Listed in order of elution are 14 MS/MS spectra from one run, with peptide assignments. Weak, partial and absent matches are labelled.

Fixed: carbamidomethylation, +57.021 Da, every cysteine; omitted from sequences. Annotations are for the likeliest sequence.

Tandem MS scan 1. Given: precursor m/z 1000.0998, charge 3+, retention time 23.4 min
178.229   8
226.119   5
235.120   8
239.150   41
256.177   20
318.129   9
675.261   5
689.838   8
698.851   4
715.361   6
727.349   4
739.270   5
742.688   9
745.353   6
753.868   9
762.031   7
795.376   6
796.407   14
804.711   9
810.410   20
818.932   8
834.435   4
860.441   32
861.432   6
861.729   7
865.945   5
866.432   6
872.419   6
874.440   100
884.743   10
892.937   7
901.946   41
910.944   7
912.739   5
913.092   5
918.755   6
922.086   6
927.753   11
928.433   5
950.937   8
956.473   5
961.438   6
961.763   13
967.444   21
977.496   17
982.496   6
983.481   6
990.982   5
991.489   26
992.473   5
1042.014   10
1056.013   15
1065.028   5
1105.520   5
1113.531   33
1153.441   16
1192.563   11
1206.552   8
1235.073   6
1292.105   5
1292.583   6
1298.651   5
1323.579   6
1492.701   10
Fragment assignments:
874.440 → b14 2+
239.150 → b2-NH3
1113.531 → b18 2+
991.489 → b16 2+
967.444 → p-H3PO4 3+
256.177 → b2
810.410 → b13 2+
1153.441 → y11-H3PO4
1056.013 → b17 2+
753.868 → b12 2+
318.129 → y3-H3PO4
1206.552 → b20 2+
689.838 → b11 2+
235.120 → int PH
982.496 → b16-H2O 2+
745.353 → b12-NH3 2+
1235.073 → b21 2+
675.261 → y7-H3PO4
1292.105 → b22 2+
226.119 → int PQ
Sequence: VRPPQEEQEREQLQPHEN(deam)GEGNS(ph)ET
Conf.: fairly high, 90%
Mass error: +1.3 ppm
Share of listed intensity explained: 50%
Neutral mass: 2997.278 Da

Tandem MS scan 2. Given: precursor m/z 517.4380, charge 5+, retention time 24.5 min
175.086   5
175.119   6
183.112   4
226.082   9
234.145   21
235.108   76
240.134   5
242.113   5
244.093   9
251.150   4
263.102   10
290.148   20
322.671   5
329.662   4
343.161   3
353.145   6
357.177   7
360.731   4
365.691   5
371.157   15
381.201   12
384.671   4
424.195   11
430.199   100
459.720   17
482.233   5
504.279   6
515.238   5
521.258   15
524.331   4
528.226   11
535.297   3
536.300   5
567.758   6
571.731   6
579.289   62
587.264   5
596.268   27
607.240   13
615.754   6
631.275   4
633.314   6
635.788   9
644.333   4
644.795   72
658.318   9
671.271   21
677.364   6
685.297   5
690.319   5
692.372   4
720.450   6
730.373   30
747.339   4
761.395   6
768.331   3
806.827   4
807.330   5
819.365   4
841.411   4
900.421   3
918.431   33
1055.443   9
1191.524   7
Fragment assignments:
730.373 → y6
671.271 → b13 2+
607.240 → b12 2+
357.177 → y6-NH3 2+
175.119 → y1
504.279 → y4
633.314 → y5
365.691 → y6 2+
807.330 → b16 2+ isotope
806.827 → b16 2+
841.411 → y7-NH3
Sequence: DNHHQGSHGDGAQVN(deam)GIQPEEISR
Conf.: fairly high, 85%
Mass error: +1.6 ppm
Share of listed intensity explained: 13%
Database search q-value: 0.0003
Neutral mass: 2582.154 Da

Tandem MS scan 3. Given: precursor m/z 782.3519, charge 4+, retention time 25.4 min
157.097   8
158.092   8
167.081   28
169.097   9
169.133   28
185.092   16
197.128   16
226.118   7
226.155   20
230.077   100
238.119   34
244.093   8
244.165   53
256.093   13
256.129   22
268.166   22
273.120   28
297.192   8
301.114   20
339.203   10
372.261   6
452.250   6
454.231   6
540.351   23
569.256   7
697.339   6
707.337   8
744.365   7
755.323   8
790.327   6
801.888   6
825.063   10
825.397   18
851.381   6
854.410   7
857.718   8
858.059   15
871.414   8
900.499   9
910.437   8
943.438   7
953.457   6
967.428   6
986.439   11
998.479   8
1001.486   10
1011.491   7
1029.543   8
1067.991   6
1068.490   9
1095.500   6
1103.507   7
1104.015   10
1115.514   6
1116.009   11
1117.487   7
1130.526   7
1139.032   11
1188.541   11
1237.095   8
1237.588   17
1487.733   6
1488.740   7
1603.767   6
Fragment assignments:
230.077 → b3
244.165 → y2
238.119 → int APS-H2O
273.120 → a4
540.351 → y5
256.129 → int APS
268.166 → int APV
226.155 → y2-H2O
301.114 → b4
1237.588 → y24-H3PO4 2+ isotope
858.059 → y24 3+ isotope
1139.032 → y22-H3PO4 2+
1104.015 → y21-H3PO4 2+ isotope
339.203 → int APVA
900.499 → y9-H3PO4
1068.490 → y20-H3PO4 2+ isotope
998.479 → y9
857.718 → y24 3+
1237.095 → y24-H3PO4 2+
297.192 → int PAK
1029.543 → y10-H3PO4
244.093 → int GDA
1103.507 → y21-H3PO4 2+
744.365 → y14-H3PO4 2+
569.256 → int PVAADD
1488.740 → y14-H3PO4 isotope
452.250 → int PSAPV
1487.733 → y14-H3PO4
454.231 → int PVAAD
372.261 → y3
801.888 → y15-H3PO4 2+
1067.991 → y20-H3PO4 2+
Sequence: GGDAPSAPVAADDSSKN(deam)GCQLEGPHS(ph)PAKPK
Conf.: fairly high, 90%
Mass error: +0.8 ppm
Share of listed intensity explained: 61%
Neutral mass: 3125.378 Da

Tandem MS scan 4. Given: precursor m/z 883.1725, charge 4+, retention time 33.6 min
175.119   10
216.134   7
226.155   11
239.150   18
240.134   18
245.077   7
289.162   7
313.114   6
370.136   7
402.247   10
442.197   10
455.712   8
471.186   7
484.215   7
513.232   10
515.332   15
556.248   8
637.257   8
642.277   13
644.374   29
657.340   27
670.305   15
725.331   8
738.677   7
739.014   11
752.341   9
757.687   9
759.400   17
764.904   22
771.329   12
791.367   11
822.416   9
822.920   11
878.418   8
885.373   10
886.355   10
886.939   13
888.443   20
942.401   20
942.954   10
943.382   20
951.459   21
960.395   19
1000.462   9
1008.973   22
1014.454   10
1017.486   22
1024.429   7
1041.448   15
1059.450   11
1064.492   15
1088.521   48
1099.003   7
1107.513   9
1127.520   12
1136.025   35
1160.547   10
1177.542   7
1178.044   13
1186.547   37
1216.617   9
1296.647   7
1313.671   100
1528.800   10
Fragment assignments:
1088.521 → y11
670.305 → b13 2+
1014.454 → y10-NH3
725.331 → b6
878.418 → p-H2O 4+
556.248 → b11 2+
455.712 → b8 2+
484.215 → b9 2+
Sequence: SRNETHGQGSGVEILENRPYTDGPGGSGQYTHK at M+1
Conf.: low, 50%
Alternatives: SRNETHGQGSGVEILEN(deam)RPYTDGPGGSGQYTHK (very low, 10%)
A deamidated peptide is hard to tell from a heavier isotope of the unmodified one.
Neutral mass: 3528.661 Da (M+1 peak)

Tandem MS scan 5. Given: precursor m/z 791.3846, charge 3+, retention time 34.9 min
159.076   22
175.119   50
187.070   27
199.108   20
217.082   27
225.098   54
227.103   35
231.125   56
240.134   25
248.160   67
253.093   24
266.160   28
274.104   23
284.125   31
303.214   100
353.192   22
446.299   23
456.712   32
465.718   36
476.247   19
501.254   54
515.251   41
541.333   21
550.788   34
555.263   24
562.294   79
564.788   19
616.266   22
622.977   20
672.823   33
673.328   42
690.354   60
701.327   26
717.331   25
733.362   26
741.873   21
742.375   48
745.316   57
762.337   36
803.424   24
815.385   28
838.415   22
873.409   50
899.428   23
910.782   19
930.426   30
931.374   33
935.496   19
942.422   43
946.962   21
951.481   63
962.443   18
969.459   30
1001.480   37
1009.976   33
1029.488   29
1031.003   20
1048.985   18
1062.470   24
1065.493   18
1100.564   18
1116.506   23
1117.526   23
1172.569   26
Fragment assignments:
248.160 → y2
1009.976 → y20 2+
969.459 → y9
266.160 → b2
1116.506 → y10
838.415 → y8
353.192 → b3
962.443 → b19 2+
Sequence: KHSPGEITGPGGHFMTSDSSLTK at M+1
Conf.: medium, 80%
Neutral mass: 2371.132 Da (M+1 peak)

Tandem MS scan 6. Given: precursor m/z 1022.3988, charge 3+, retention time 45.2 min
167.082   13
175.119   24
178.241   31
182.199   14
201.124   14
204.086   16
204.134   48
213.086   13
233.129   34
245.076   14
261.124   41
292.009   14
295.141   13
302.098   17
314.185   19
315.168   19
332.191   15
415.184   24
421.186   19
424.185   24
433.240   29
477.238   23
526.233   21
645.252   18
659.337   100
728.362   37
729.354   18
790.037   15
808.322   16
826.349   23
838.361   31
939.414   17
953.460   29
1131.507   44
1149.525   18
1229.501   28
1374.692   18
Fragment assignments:
659.337 → y6
204.134 → y2
261.124 → int PY
728.362 → y7-H3PO4
233.129 → int PY-CO
838.361 → b7
953.460 → y10-H3PO4
433.240 → y4
424.185 → int PYY
415.184 → b4
826.349 → y7
477.238 → y10-H3PO4 2+
526.233 → y10 2+
314.185 → y3-H2O
315.168 → y3-NH3
302.098 → int GED
939.414 → b8
808.322 → y7-H2O
332.191 → y3
245.076 → int ED
213.086 → int DP
Sequence: LGEDPYYTEN(deam)GGGQGY(ph)SSGPGAS(ph)PETQGK at M+1
Conf.: medium, 70%
Alternatives: LGEDPYYTENGGGQGYS(ph)SGPGAS(ph)PETQGK at M+2 (very low, 10%); LGEDPYYTENGGGQGYSS(ph)GPGAS(ph)PETQGK at M+2 (very low, 5%)
Neutral mass: 3064.175 Da (M+1 peak)

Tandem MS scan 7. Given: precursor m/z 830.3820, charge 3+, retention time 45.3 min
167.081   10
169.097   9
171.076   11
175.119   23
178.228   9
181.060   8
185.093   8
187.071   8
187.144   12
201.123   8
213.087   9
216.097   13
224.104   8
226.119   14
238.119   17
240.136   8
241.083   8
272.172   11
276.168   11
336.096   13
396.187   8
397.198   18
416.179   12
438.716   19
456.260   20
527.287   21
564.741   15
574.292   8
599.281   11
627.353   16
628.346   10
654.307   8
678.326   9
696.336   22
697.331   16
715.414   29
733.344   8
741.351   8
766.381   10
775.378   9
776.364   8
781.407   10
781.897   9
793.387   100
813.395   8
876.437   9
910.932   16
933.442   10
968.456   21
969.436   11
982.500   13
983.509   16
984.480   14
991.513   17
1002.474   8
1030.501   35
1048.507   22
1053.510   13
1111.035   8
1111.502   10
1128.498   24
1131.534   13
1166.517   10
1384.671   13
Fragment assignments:
793.387 → y7
1030.501 → y10-H3PO4
175.119 → y1
696.336 → y6
527.287 → int PGSTAI
438.716 → y8-H3PO4 2+
397.198 → y7 2+
564.741 → y10 2+
336.096 → int PGT(ph)
1131.534 → y11-H3PO4
416.179 → b5-H2O
599.281 → y5
933.442 → y9-H3PO4
775.378 → y7-H2O
678.326 → y6-H2O
876.437 → y8-H3PO4
776.364 → y7-NH3
733.344 → b8
Sequence: SGTSTPTTPGSTAITPGT(ph)PPSYSSR at M+1
Conf.: medium, 80%
Alternatives: SGTSTPTTPGSTAIT(ph)PGTPPSYSSR at M+1 (very low, 10%)
Same sequence; the site is what is uncertain.
Neutral mass: 2488.124 Da (M+1 peak)

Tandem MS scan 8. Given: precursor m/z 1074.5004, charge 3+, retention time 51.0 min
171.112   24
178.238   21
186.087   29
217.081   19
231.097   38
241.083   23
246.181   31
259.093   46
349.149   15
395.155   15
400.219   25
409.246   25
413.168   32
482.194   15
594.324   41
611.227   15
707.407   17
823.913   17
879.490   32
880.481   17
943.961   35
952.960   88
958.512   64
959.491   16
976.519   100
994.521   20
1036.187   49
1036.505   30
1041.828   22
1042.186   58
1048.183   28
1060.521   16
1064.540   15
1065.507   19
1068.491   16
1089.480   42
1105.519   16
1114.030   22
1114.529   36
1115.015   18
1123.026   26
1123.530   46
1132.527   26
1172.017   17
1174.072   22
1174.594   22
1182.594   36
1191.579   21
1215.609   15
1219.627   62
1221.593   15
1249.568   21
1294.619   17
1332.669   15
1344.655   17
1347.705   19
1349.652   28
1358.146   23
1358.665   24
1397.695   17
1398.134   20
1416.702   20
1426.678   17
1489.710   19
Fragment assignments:
976.519 → y9-H2O
952.960 → b19-H3PO4 2+
1219.627 → y11
1123.530 → b22-H3PO4 2+ isotope
259.093 → b2
594.324 → y5
231.097 → a2
879.490 → y8
413.168 → b4-H2O
246.181 → y2
186.087 → int GQ
1123.026 → b22-H3PO4 2+
400.219 → int TIGQ
409.246 → y3
171.112 → int IG
241.083 → b2-H2O
1358.146 → b27-H3PO4 2+
1174.072 → y22-H2O 2+
1398.134 → b27-H2O 2+
994.521 → y9
1065.507 → b21-H3PO4 2+
217.081 → int SE
707.407 → y6
1172.017 → b22 2+
349.149 → int GQY
Sequence: EEATSELPGAERPGRPASS(ph)PQDATIGQYVK
Conf.: medium, 75%
Alternatives: EEATSELPGAERPGRPAS(ph)SPQDATIGQYVK (very low, 10%)
Same sequence; the site is what is uncertain.
Neutral mass: 3220.479 Da

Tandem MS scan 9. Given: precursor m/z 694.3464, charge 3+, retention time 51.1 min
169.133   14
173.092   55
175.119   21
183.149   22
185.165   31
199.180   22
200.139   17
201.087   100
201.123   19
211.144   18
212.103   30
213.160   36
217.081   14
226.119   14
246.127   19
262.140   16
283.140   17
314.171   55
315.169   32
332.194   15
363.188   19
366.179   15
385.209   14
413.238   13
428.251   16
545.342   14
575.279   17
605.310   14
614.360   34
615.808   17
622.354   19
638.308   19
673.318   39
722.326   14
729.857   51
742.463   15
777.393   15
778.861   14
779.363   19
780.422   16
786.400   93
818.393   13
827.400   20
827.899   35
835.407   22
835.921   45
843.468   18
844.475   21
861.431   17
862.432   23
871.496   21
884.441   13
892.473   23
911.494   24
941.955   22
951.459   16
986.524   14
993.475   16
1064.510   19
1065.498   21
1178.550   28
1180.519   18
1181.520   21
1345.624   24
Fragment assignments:
827.899 → y14 2+ isotope
315.169 → b3
1181.520 → y10 isotope
1065.498 → y9
827.400 → y14 2+
779.363 → y13 2+ isotope
1180.519 → y10
575.279 → y5
200.139 → b2
428.251 → b4
332.194 → y3
778.861 → y13 2+
818.393 → y7-NH3
Sequence: AKDLPTFKDN(deam)DFLNEGQK
Conf.: medium, 70%
Neutral mass: 2080.017 Da

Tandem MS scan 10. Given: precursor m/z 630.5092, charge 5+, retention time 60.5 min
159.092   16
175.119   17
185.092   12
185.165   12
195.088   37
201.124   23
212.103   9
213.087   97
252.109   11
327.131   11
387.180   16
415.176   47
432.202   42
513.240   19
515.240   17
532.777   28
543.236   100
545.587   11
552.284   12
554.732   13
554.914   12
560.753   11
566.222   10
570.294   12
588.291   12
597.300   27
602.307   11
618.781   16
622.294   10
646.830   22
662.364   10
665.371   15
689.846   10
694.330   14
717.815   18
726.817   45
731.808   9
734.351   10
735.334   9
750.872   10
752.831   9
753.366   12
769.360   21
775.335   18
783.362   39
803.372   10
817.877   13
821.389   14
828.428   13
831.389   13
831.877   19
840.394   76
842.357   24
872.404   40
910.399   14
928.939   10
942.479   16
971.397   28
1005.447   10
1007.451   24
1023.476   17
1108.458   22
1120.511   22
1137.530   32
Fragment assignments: no assignments
Sequence: no confident match
Neutral mass: 3147.510 Da

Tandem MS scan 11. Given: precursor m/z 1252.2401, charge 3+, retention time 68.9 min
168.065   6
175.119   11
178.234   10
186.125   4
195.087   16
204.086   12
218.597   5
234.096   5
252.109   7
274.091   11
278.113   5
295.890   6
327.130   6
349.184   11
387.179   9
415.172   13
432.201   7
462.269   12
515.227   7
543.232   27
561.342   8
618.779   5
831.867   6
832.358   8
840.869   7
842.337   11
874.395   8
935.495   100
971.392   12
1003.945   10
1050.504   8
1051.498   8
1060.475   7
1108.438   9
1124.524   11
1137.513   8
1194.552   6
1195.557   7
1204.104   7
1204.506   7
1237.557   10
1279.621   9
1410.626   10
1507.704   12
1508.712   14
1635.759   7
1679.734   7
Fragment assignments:
935.495 → y8
543.232 → b5
195.087 → b2
1508.712 → y14 isotope
415.172 → b4
971.392 → b9
462.269 → y4
1507.704 → y14
349.184 → y3
175.119 → y1
842.337 → b8
1003.945 → b18 2+
1410.626 → b26 2+
387.179 → a4
1108.438 → b10
1051.498 → y9 isotope
832.358 → b15-NH3 2+
1050.504 → y9
561.342 → y5
1635.759 → y15
840.869 → b15 2+
1060.475 → b19 2+
252.109 → b3
831.867 → b15-H2O 2+
327.130 → int PDN
618.779 → b11 2+
278.113 → int NY
234.096 → b3-H2O
Sequence: HGGYQPSDEHKTDLN(deam)PDNLQGGDDLDPNYVLSSR
Conf.: low, 45%
Alternatives: HGGYQPSDEHKTDLNPDN(deam)LQGGDDLDPNYVLSSR (very low, 25%); HGGYQPSDEHKTDLNPDNLQGGDDLDPNYVLSSR at M+1 (very low, 20%)
Neutral mass: 3753.698 Da

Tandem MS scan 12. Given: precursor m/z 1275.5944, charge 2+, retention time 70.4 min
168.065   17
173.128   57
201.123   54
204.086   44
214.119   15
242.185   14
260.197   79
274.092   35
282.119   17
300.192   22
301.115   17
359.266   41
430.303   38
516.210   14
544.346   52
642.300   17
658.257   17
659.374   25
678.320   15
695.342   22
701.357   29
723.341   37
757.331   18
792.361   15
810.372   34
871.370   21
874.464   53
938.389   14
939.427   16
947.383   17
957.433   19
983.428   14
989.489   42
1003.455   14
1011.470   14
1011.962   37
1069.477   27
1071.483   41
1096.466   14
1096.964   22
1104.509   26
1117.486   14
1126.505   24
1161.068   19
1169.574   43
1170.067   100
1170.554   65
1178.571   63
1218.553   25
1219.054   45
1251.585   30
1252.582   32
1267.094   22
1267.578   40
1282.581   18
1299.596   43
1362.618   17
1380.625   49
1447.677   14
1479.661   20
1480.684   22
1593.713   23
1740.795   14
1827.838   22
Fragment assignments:
260.197 → y2
1170.554 → b11
173.128 → a2
201.123 → b2
874.464 → y8
544.346 → y5
1380.625 → y12
1299.596 → b12
989.489 → y9
1071.483 → b10
359.266 → y3
430.303 → y4
723.341 → b7
810.372 → b8
1252.582 → y11 isotope
1251.585 → y11
1104.509 → y10
659.374 → y6
1096.964 → b20 2+ isotope
695.342 → a7
300.192 → b3
1827.838 → y16
957.433 → b9
282.119 → int GHS
1362.618 → y12-H2O
301.115 → int DNA
939.427 → b9-H2O
214.119 → int VN
792.361 → b8-H2O
1740.795 → y15
1096.466 → b20 2+
1117.486 → y20-NH3 2+
242.185 → y2-H2O
1011.470 → y18 2+
Sequence: SIVNN(deam)GHSFNVEFDDSQDNAVLK
Conf.: fairly high, 85%
Alternatives: SIVN(deam)NGHSFNVEFDDSQDNAVLK (very low, 10%)
Same sequence; the site is what is uncertain.
Mass error: +2.8 ppm
Share of listed intensity explained: 56%
Neutral mass: 2549.174 Da

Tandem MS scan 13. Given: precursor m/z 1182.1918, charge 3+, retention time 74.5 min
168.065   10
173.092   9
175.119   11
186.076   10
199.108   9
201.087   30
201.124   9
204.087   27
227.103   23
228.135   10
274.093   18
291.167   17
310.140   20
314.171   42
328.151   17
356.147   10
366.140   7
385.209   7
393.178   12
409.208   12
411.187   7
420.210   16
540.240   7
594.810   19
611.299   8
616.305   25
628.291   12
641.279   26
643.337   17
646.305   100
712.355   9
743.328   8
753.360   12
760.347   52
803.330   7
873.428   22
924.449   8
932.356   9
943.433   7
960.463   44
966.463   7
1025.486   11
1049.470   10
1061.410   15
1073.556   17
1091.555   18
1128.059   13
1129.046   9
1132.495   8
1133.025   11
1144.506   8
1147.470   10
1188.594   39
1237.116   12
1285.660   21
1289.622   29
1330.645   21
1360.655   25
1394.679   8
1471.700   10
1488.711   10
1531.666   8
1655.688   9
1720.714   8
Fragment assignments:
646.305 → y6
760.347 → y7
960.463 → y9
314.171 → b3
1188.594 → y11
201.087 → b2
1289.622 → y12
1360.655 → y13
227.103 → int PE
873.428 → y8
310.140 → int PET-H2O
291.167 → y3
1073.556 → y10
328.151 → int PET
420.210 → y4
628.291 → y6-H2O
1025.486 → b10-H3PO4
1471.700 → y14-NH3
356.147 → int PEE
1488.711 → y14
228.135 → int VQ
173.092 → a2
201.124 → int TV
199.108 → int PE-CO
712.355 → b7
924.449 → b9-H2O
1531.666 → y27 2+
611.299 → b6
743.328 → y7-NH3
943.433 → y9-NH3
385.209 → b4
Sequence: AELAPETTET(ph)PVET(ph)PETVQATDLSLNPEEGSK at M+1
Conf.: medium, 65%
Alternatives: AELAPETT(ph)ETPVET(ph)PETVQATDLSLNPEEGSK at M+1 (very low, 15%); AELAPETTET(ph)PVETPET(ph)VQATDLSLNPEEGSK at M+1 (very low, 5%); AELAPETTETPVET(ph)PET(ph)VQATDLSLNPEEGSK at M+1 (very low, 5%)
Same sequence; the site is what is uncertain.
Neutral mass: 3543.554 Da (M+1 peak)

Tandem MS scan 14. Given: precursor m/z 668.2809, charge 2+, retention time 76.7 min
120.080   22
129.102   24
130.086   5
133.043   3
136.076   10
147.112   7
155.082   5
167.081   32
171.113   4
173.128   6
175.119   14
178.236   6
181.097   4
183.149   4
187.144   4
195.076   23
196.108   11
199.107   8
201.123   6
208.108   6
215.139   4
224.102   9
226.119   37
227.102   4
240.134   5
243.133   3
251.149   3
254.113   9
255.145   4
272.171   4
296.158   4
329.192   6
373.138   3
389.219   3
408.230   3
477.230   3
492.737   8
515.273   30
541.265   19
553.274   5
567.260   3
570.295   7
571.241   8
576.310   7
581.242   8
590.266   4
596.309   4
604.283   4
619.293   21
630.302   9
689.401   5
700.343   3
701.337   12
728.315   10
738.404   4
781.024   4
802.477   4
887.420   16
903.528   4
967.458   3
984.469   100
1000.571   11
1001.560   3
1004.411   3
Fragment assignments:
984.469 → y8
515.273 → y4
619.293 → p-H3PO4 2+
541.265 → y9 2+
887.420 → y7
175.119 → y1
701.337 → y6
630.302 → y5
254.113 → b3-H3PO4
492.737 → y8 2+
329.192 → y3
155.082 → int GP
272.171 → y2
255.145 → y2-NH3
567.260 → int PPWAD
967.458 → y8-NH3
Sequence: SS(ph)PPWADWGPR
Conf.: medium, 80%
Alternatives: S(ph)SPPWADWGPR (very low, 15%)
Same sequence; the site is what is uncertain.
Neutral mass: 1334.547 Da

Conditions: Material from Mus musculus was analysed. The sample: strain: C57; material: sensorimotor cortex homogenate; treatment: alpha-synuclein preformed fibrils; time: 3 months post-injection; extract: phosphopeptide enrichment (PolyMAC). Enzymatic digestion was performed using trypsin. Instrument: Orbitrap Fusion Lumos, HCD.